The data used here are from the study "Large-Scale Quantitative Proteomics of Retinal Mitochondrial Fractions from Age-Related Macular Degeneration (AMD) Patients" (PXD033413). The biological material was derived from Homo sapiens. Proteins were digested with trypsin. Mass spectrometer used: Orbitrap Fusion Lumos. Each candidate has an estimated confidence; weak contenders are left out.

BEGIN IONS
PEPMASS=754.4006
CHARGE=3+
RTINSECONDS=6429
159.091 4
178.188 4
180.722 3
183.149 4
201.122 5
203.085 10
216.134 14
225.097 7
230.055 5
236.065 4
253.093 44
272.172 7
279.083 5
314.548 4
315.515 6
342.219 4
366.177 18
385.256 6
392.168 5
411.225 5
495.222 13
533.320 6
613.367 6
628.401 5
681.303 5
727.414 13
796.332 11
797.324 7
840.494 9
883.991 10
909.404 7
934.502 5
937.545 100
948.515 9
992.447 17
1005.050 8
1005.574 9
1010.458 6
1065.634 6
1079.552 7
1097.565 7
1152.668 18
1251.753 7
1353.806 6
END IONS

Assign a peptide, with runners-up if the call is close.
DHLEWDLTVSKPLNVELPR
P(correct): 99%

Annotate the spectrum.
159.091 is W immonium, 201.122 is internal-TV, 216.134 is internal-SK, 225.097 is a2, 253.093 is b2, 272.172 is y2, 366.177 is b3, 385.256 is y3, 495.222 is b4, 533.320 is y9^2, 613.367 is y5, 681.303 is b5, 727.414 is y6, 796.332 is b6, 840.494 is y7, 883.991 is y15^2, 909.404 is b7, 937.545 is y8, 948.515 is y16^2, 992.447 is b8-H2O, 1005.050 is y17^2, 1010.458 is b8, 1065.634 is y9, 1152.668 is y10, 1251.753 is y11

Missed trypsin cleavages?
No missed cleavages.